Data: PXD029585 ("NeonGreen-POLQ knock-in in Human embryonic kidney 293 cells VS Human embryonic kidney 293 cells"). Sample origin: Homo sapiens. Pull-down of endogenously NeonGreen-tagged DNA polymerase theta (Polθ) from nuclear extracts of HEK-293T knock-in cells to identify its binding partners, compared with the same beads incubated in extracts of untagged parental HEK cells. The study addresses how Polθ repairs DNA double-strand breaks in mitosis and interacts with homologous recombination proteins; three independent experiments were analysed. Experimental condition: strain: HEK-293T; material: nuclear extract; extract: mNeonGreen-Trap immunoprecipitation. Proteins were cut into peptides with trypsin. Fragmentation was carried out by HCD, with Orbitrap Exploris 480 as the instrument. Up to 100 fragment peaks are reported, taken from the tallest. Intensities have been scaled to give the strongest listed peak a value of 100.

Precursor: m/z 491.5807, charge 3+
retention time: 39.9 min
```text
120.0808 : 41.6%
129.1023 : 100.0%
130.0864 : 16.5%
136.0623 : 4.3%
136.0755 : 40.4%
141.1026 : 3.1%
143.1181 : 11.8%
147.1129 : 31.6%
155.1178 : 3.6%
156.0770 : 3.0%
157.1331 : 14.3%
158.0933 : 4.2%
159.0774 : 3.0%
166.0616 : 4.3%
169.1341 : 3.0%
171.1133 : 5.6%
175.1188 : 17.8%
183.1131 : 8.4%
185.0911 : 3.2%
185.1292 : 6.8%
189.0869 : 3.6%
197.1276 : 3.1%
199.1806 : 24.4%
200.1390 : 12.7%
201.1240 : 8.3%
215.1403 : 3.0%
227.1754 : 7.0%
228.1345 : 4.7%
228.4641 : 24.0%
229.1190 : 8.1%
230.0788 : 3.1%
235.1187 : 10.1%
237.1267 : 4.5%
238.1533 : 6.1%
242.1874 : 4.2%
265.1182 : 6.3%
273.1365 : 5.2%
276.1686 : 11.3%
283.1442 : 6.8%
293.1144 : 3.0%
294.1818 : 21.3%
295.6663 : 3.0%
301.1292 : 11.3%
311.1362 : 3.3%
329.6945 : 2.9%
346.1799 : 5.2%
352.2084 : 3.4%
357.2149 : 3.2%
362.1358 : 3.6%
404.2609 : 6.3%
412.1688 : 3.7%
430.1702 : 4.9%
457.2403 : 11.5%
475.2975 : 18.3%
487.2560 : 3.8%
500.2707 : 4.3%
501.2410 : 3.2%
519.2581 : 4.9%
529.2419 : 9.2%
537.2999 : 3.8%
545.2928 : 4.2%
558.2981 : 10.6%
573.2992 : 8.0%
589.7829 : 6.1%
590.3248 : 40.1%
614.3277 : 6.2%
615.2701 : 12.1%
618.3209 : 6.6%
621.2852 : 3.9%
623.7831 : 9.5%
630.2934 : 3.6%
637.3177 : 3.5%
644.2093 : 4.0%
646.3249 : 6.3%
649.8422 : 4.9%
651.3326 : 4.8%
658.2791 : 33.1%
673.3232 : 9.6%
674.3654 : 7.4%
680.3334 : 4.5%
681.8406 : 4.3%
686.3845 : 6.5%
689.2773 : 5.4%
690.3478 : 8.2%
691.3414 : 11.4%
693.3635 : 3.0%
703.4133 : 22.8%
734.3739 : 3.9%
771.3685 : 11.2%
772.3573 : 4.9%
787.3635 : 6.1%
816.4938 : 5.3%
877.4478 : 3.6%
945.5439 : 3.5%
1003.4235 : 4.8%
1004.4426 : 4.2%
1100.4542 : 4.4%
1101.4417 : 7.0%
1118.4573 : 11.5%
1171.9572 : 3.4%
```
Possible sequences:
1) LLKDSENDTYFK | 0.99
Mods: none; Elemental formula: C66H101N15O23; Theoretical neutral mass: 1471.7195 Da; Error: +0.5 ppm; Backbone bonds with an ion: 10 of 11; Species: Homo sapiens; Residues the ladder does not order: S5-E6
Fragment matches: 129.1023 -> y1-18, 120.0808 -> imm F, 136.0755 -> imm Y, 147.1129 -> y1, 199.1806 -> a2, 294.1818 -> y2, 130.0864 -> y1-17, 615.2701 -> y10-17^2, 457.2403 -> y3, 1118.4573 -> y9, 558.2981 -> y4, 673.3232 -> y5, 623.7831 -> y10^2, 1101.4417 -> y9-17, 227.1754 -> b2, 686.3845 -> b6, 787.3635 -> y6, 1003.4235 -> y8, 680.3334 -> y11^2, 1100.4542 -> y9-18, 357.2149 -> internal-LKD, 169.1341 -> b3-18^2
Looks chimeric with: HYEVEILDAKTR, charge 3, m/z 491.93; its peaks: 175.1188 -> y1, 276.1686 -> y2, 301.1292 -> b2, 404.2609 -> y3, 430.1702 -> b3, 475.2975 -> y4, 529.2419 -> b4, 590.3248 -> y5, 658.2791 -> b5, 703.4133 -> y6, 771.3685 -> b6, 816.4938 -> y7, 945.5439 -> y8